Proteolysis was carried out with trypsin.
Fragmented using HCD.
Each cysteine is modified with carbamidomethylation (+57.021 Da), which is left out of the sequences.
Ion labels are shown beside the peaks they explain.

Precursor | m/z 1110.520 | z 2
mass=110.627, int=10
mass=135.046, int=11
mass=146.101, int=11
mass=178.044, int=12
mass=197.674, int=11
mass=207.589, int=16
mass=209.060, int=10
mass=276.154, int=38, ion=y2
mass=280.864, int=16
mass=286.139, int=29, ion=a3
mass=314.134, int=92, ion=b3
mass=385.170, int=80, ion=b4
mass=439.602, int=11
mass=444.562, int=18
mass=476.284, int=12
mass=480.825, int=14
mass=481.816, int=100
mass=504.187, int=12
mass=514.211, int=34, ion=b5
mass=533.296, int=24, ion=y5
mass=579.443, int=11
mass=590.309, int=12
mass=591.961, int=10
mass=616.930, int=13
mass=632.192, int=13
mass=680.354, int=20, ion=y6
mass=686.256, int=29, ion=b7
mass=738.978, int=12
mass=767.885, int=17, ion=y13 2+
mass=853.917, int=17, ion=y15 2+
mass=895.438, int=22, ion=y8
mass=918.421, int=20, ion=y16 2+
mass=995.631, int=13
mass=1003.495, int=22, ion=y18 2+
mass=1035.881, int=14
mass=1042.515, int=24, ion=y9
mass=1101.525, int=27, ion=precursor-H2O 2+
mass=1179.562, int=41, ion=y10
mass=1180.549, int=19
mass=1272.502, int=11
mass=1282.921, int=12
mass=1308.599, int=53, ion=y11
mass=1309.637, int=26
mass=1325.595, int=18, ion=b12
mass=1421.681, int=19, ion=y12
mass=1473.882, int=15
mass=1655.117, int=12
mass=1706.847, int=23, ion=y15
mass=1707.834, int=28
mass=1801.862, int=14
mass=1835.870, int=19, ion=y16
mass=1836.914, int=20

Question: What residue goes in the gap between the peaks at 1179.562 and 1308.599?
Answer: The difference is 129.037, which corresponds to glutamate (E), residue mass 129.043.

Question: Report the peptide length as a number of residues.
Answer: Peptide length = 20 residues.

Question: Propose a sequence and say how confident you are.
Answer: (ac)-GDVAEGDLIEHFSQFGTVEK 0.90

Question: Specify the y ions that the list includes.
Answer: y2, y5, y6, y8, y9, y10, y11, y12, y13, y15, y16 and y18.

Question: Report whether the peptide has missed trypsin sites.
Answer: There are none.

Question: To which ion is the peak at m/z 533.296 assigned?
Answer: The annotation at m/z 533.296 is y5, which stands for the last 5 residues (GTVEK), charge 1+.